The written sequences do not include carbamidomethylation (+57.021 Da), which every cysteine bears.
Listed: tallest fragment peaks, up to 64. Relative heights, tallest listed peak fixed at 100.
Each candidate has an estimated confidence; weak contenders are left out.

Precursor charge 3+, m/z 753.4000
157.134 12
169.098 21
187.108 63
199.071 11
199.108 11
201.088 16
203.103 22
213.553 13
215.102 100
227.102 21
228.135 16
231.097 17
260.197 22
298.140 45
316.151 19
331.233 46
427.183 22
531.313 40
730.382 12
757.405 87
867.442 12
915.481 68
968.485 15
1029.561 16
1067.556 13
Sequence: VDTETDKRLTAIGTPEAEALK (0.90)
Mods: none
Elemental formula: C96H164N26O36
Mass error: -0.9 ppm
Bond coverage: 7 of 20
Order not shown by the fragments: V1-D2, E4-I12, G13-T14, P15-E16, A17-E18, L20-K21
Interpreted peaks:
157.134 12 unknown
169.098 21 unknown
187.108 63 a2
199.071 11 unknown
199.108 11 internal TP
201.088 16 internal EA
203.103 22 internal TE-CO
213.553 13 unknown
215.102 100 b2
227.102 21 internal PE
228.135 16 unknown
231.097 17 internal TE
260.197 22 y2
298.140 45 b3-H2O
316.151 19 b3
331.233 46 y3
427.183 22 b4-H2O
531.313 40 y5
730.382 12 unknown
757.405 87 y7
867.442 12 unknown
915.481 68 y9
968.485 15 unknown
1029.561 16 unknown
1067.556 13 unknown

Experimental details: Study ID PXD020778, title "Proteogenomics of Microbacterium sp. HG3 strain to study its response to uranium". Sample origin: Microbacterium sp. Experimental condition: strain: HG3. Digestion was done with trypsin. Instrument: Q Exactive HF.